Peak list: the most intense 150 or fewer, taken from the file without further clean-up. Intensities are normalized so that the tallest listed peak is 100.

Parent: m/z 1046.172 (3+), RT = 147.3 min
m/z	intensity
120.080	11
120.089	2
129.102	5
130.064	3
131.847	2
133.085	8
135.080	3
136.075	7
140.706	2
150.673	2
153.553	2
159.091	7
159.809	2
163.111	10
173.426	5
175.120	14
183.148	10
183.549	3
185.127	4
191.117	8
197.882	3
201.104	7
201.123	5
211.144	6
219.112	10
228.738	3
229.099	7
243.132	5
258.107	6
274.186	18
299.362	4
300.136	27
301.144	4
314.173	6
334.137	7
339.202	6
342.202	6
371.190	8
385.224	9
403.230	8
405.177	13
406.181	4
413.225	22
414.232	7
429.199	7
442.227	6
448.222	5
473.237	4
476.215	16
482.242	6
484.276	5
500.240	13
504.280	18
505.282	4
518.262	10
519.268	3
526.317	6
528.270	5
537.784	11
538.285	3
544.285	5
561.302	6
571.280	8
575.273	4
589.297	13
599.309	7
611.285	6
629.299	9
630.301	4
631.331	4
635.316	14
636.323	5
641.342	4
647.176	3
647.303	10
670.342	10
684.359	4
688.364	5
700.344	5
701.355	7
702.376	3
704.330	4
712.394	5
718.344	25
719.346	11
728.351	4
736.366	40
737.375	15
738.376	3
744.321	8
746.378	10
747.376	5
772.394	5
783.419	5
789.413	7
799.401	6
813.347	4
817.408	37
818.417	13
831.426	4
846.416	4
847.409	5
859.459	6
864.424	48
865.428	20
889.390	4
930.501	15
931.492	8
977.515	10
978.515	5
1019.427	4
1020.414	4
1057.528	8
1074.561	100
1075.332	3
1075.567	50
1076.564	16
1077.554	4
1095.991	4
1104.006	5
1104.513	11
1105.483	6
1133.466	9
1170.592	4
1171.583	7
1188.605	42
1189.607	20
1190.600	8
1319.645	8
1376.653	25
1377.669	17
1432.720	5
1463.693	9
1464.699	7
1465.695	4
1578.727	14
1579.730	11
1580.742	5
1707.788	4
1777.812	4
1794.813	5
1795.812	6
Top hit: AFADALEVIPMALSEN(deam)SGMNPIQTMTEVR (secure)
Modifications: deamidation on N16 | Calculated monoisotopic mass: 3135.4927 Da | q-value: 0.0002 | Source protein: T-complex protein 1 subunit epsilon (CCT5, P48643) | Protein positions: 450-478 | Taxon: Homo sapiens | Stretches of unproven order: A1-F2, A3-D4, P10-L13
Fragment annotation: 120.080 F immonium; 175.120 y1; 183.148 IP-CO internal; 185.127 AL internal; 191.117 a2; 201.104 b2-H2O; 201.123 LS internal; 211.144 IP internal; 219.112 b2; 229.099 PM internal; 243.132 LE internal; 258.107 ADA internal; 274.186 y2; 300.136 PMA internal; 314.173 ALE internal; 334.137 FAD internal; 339.202 PIQ internal; 342.202 LEV internal; 371.190 ADAL internal; 385.224 y3-H2O; 403.230 y3; 405.177 b4; 406.181 b4 13C; 413.225 IPMA internal; 414.232 IPMA internal 13C; 429.199 DALE internal; 448.222 a5; 476.215 b5; 504.280 y4; 505.282 y4 13C; 537.784 y9 2+; 538.285 y9 2+ 13C; 561.302 a6; 571.280 b6-H2O; 589.297 b6; 629.299 PMALSE internal; 630.301 PMALSE internal 13C; 635.316 y5; 636.323 y5 13C; 700.344 b7-H2O; 718.344 b7; 719.346 b7 13C; 736.366 y6; 737.375 y6 13C; 738.376 y6 13C2; 789.413 a8; 799.401 b8-H2O; 817.408 b8; 818.417 b8 13C; 846.416 y7-H2O; 847.409 y7-NH3; 864.424 y7; 865.428 y7 13C; 889.390 y16-NH3 2+; 930.501 b9; 977.515 y8; 978.515 y8 13C; 1057.528 y9-NH3; 1074.561 y9; 1075.567 y9 13C; 1076.564 y9 13C2; 1104.006 y20 2+; 1104.513 y20 2+ 13C; 1170.592 y10-H2O; 1171.583 y10-NH3; 1188.605 y10; 1189.607 y10 13C; 1319.645 y11; 1376.653 y12; 1463.693 y13; 1464.699 y13 13C; 1465.695 y13 13C2; 1578.727 y14; 1579.730 y14 13C; 1580.742 y14 13C2; 1707.788 y15; 1794.813 y16; 1795.812 y16 13C

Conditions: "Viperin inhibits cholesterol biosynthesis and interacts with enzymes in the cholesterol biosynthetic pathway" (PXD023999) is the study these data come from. Sampled organism(s): Homo sapiens. The study asks how the antiviral protein viperin affects cholesterol biosynthesis and which proteins it binds. FLAG-tagged viperin or empty vector was expressed in HEK293T cells, and anti-FLAG immunoprecipitates were analysed by label-free proteomics in triplicate to define the viperin interactome. Conditions of this sample: strain: HEK293T; material: cells; genotype: 3x-FLAG-viperin overexpression; treatment: anti-FLAG pull-down; extract: anti-FLAG immunoprecipitation. Digestion enzyme: trypsin. Fragmentation by HCD; spectra measured on Orbitrap Fusion.